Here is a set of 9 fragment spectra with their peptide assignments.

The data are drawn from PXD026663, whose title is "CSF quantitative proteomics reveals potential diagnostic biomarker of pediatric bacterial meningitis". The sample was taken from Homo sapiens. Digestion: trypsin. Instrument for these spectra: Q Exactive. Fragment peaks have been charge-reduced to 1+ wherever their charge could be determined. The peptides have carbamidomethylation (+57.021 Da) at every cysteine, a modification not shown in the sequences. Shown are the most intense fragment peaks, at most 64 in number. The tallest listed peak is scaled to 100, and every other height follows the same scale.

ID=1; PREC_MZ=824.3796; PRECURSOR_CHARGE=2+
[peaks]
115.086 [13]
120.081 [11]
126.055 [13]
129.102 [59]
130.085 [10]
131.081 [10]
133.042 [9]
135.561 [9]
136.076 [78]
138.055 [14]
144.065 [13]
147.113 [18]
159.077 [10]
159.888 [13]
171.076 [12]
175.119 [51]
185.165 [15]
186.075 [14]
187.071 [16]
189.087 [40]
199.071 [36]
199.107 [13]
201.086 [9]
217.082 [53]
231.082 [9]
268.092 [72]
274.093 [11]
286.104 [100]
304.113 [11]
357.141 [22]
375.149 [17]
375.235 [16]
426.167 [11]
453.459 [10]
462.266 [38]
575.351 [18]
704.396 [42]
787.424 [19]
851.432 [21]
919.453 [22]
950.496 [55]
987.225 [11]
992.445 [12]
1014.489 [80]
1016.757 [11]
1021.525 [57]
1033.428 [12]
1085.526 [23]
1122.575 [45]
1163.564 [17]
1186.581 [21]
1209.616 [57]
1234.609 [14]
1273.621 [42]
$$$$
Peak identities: y1 at 175.12 | y3 at 375.24 | y4 at 462.27 | y5 at 575.35 | y6 at 704.40 | y7 at 851.43 | y8 at 1014.49 | y9 at 1085.53 | y10 at 1186.58 | y11 at 1273.62 | b2 at 217.08 | b3 at 304.11 | b4 at 375.15 | y8-CH4SO at 950.50 | y9-CH4SO at 1021.53 | y10-CH4SO at 1122.58 | y11-CH4SO at 1209.62 | b2-H2O at 199.07 | b3-H2O at 286.10 | b4-H2O at 357.14 | a2 at 189.09 | int SA-CO at 131.08 | int SA at 159.08 | Imm-Y at 136.08
Leading candidate: DTSASTAYM[Oxidation]ELSSLR
Reliability: very strong, 99%
Other contenders: none found
PTMs: oxidation on M9
Chemical formula: C67H110N18O28S
Explained intensity: 66%
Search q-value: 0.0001
Protein: Immunoglobulin heavy variable 1-3 (IGHV1-3, A0A0C4DH29)
Observed mass: 1646.745 Da
Stretches of unproven order: D1-T2, S13-L14

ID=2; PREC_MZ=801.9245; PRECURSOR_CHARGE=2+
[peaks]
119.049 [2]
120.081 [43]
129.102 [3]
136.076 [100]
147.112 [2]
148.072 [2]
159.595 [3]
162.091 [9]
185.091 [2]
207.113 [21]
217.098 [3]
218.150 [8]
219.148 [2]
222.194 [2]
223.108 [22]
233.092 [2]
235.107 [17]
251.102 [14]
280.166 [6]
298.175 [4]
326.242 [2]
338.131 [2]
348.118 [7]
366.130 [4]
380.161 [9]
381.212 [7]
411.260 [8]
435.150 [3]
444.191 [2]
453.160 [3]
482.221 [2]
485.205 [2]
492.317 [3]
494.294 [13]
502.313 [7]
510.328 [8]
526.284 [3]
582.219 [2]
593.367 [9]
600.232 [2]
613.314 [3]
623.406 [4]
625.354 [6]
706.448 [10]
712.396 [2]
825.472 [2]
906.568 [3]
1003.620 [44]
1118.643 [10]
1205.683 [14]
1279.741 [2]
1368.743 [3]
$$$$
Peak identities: y1 at 147.11 | y2 at 218.15 | y3 at 381.21 | y4 at 494.29 | y5 at 593.37 | y6 at 706.45 | y8 at 906.57 | y9 at 1003.62 | y9 2+ at 502.31 | y10 at 1118.64 | y11 at 1205.68 | y12 at 1368.74 | b2 at 235.11 | b4 at 485.21 | b5 at 600.23 | y1-H2O at 129.10 | b2-H2O at 217.10 | b3-H2O at 380.16 | b5-H2O at 582.22 | a2 at 207.11 | int PS at 185.09 | int SY-CO at 223.11 | int SY-H2O at 233.09 | int SY at 251.10 | int PSI-H2O at 280.17 | int PSI at 298.18 | int IIV at 326.24 | int YSD-H2O at 348.12 | int YSD at 366.13 | int PSII at 411.26 | int SYSD at 453.16 | int PSIIV at 510.33 | Imm-F at 120.08 | Imm-Y at 136.08
Leading candidate: FSYSDPSIIVLYAK
Reliability: very strong, 99%
Other contenders: none found
PTMs: none
Chemical formula: C77H115N15O22
Explained intensity: 89%
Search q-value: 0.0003
Protein: Reelin (RELN, P78509)
Observed mass: 1601.834 Da
Stretches of unproven order: F1-S2, S7-I8

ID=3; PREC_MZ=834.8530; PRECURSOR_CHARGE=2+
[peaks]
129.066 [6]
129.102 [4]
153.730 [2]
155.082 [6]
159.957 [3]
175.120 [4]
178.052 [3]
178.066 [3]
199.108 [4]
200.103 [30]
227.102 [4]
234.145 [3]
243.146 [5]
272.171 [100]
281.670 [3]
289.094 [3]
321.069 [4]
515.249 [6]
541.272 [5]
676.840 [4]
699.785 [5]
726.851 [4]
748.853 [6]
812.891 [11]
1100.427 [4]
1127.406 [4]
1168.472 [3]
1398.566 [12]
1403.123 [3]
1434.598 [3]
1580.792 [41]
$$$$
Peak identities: y1 at 175.12 | y2 at 272.17 | y5 at 541.27 | y12 at 1398.57 | y12 2+ at 699.79 | b2 at 129.07 | b3 at 200.10 | int PG at 155.08 | int PE-CO at 199.11 | int PE at 227.10
Leading candidate: GAAAPEEEDEEPGDPR
Reliability: strong, 90%
Other contenders: none found
PTMs: none
Chemical formula: C67H101N19O31
Explained intensity: 59%
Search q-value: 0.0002
Protein: Heparan-sulfate 6-O-sulfotransferase 3 (HS6ST3, Q8IZP7)
Observed mass: 1667.691 Da
Stretches of unproven order: G1-A2, P5-E11, P12-D14

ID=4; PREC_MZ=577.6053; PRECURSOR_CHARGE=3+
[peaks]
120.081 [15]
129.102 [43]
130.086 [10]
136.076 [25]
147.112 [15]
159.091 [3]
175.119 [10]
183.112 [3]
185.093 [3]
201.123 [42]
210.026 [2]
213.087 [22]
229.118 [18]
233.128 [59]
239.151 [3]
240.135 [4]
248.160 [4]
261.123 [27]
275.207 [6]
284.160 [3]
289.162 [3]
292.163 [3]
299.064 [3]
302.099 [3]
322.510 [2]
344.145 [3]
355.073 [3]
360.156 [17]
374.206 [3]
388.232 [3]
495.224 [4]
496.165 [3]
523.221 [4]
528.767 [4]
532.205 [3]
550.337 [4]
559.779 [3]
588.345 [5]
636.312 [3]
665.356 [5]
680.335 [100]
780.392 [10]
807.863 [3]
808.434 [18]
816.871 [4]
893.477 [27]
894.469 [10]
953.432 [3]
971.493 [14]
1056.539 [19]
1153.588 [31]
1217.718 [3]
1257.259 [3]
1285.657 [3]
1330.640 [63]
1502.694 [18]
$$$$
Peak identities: y1 at 175.12 | y6 at 680.34 | y7 at 808.43 | y8 at 971.49 | y9 2+ at 559.78 | y11 at 1330.64 | y13 at 1502.69 | b2 at 229.12 | y14-NH3 2+ at 807.86 | a2 at 201.12 | int DP-CO at 185.09 | int DP at 213.09 | int YK at 292.16 | int EGD at 302.10 | int PDF at 360.16 | int PDFY at 523.22 | Imm-F at 120.08 | Imm-Y at 136.08
Leading candidate: VEGDPDFYKPGTSYR
Reliability: very strong, 99%
Other contenders: none found
PTMs: none
Chemical formula: C78H111N19O26
Explained intensity: 52%
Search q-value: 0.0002
Protein: Spondin-1 (SPON1, Q9HCB6)
Observed mass: 1729.794 Da
Stretches of unproven order: V1-E2, G3-D4, P5-D6, P10-Y14

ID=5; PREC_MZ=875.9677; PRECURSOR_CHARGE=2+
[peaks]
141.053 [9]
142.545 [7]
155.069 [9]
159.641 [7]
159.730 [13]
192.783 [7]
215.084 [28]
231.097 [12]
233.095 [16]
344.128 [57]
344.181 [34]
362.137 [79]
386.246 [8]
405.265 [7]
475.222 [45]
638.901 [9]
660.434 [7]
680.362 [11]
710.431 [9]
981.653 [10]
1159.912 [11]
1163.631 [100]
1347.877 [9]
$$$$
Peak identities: y5 at 680.36 | y10 at 1163.63 | b2 at 233.10 | b3 at 362.14 | b4 at 475.22 | b2-H2O at 215.08 | b3-H2O at 344.13 | int TE at 231.10 | int TEL at 344.18
Leading candidate: MTELLPLSSVLEQYK
Reliability: strong, 90%
Other contenders: none found
PTMs: none
Chemical formula: C79H131N17O25S
Explained intensity: 76%
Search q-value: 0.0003
Protein: Noelin-2 (OLFM2, O95897)
Observed mass: 1749.921 Da
Stretches of unproven order: M1-T2, P6-V10, L11-K15

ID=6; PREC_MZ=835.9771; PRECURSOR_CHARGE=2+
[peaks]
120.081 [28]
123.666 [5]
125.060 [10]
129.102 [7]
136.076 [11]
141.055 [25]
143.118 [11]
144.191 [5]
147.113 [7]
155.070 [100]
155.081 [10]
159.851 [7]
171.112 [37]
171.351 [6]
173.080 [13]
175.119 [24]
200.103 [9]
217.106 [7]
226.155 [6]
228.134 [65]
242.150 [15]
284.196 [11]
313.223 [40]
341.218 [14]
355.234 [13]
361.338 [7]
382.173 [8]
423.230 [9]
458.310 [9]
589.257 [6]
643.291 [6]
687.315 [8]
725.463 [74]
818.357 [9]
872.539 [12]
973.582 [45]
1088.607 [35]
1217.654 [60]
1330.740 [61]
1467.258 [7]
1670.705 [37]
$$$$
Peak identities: y1 at 175.12 | y4 at 458.31 | y7 at 725.46 | y8 at 872.54 | y9 at 973.58 | y10 at 1088.61 | y11 at 1217.65 | y12 at 1330.74 | b2 at 171.11 | b3 at 228.13 | b4 at 341.22 | a2 at 143.12 | a4 at 313.22 | int PG at 155.08 | int AGL at 242.15 | int GLL at 284.20 | int AGLL at 355.23 | Imm-F at 120.08
Leading candidate: VAGLLEDTFPGLLGLR
Reliability: very strong, 99%
Other contenders: none found
PTMs: none
Chemical formula: C77H127N19O22
Explained intensity: 64%
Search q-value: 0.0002
Protein: Insulin-like growth factor-binding protein complex acid labile subunit (IGFALS, P35858)
Observed mass: 1669.940 Da
Stretches of unproven order: V1-A2, P10-L12, L13-L15

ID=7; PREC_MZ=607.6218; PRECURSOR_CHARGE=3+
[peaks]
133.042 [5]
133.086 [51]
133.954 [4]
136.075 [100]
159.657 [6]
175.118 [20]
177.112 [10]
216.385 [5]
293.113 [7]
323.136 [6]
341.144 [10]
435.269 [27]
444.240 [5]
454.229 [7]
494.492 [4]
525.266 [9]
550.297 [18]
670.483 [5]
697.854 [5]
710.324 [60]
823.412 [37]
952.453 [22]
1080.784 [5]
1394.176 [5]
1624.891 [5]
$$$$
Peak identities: y1 at 175.12 | y3 at 435.27 | y4 at 550.30 | y5 at 710.32 | y6 at 823.41 | y7 at 952.45 | b4-H2O at 341.14 | b5-H2O at 454.23 | b6-H2O at 525.27 | int YE at 293.11 | Imm-C(cam) at 133.04 | Imm-Y at 136.08
Leading candidate: EAGTLAYYEICDFLR
Reliability: strong, 90%
Other contenders: none found
PTMs: only the fixed ones
Chemical formula: C82H121N19O26S
Explained intensity: 73%
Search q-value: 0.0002
Protein: Chitinase-3-like protein 1 (CHI3L1, P36222)
Observed mass: 1819.844 Da
Stretches of unproven order: E1-Y8, F13-L14

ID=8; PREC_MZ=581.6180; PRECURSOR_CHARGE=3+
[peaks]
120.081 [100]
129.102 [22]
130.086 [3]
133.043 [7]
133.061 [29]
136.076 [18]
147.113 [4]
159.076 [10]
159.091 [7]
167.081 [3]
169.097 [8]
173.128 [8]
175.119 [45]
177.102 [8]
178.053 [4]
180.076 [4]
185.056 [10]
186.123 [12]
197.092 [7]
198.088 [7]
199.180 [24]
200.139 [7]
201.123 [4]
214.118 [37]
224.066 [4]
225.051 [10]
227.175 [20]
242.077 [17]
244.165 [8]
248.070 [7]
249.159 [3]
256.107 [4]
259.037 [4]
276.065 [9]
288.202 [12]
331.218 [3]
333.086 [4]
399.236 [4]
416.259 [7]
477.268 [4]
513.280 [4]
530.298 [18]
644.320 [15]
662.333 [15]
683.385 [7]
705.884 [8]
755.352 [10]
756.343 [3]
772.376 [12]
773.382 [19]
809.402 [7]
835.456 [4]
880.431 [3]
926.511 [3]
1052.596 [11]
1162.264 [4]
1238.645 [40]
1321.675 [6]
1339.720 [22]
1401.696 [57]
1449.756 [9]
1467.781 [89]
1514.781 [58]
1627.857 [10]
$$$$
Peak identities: y1 at 175.12 | y2 at 331.22 | y8 2+ at 477.27 | y9 at 1052.60 | y11 at 1339.72 | y12 2+ at 705.88 | y13 at 1467.78 | b2 at 276.07 | b3 at 333.09 | a2 at 248.07 | Imm-C(cam) at 133.04 | Imm-W at 159.09
Leading candidate: DCGATWVVLGHSERR
Reliability: very strong, 99%
Other contenders: none found
PTMs: only the fixed ones
Chemical formula: C73H115N25O23S
Explained intensity: 23%
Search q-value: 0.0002
Protein: Triosephosphate isomerase (TPI1, P60174)
Observed mass: 1741.832 Da
Stretches of unproven order: D1-C2, T5-W6, V8-E13

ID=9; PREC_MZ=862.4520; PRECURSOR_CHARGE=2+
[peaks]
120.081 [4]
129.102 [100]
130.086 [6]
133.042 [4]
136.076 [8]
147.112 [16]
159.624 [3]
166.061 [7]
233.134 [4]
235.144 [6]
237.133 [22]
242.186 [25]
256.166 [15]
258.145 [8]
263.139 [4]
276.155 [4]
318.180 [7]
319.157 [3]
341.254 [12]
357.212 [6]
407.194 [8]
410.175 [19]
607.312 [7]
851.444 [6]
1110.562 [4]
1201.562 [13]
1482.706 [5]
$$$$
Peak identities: y1 at 147.11 | y2 at 276.16 | y3 at 407.19 | y5 at 607.31 | y7 at 851.44 | y13 at 1482.71 | b2 at 242.19 | b3 at 341.25 | y1-H2O at 129.10 | y1-NH3 at 130.09 | y2-H2O at 258.15
Leading candidate: IKVTTSQDMLSIMEK
Reliability: very strong, 99%
Other contenders: none found
PTMs: none
Chemical formula: C73H130N18O25S2
Explained intensity: 60%
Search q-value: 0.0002
Protein: Plasma protease C1 inhibitor (SERPING1, P05155)
Observed mass: 1722.889 Da
Stretches of unproven order: I1-K2, T4-D8, M9-L10, S11-I12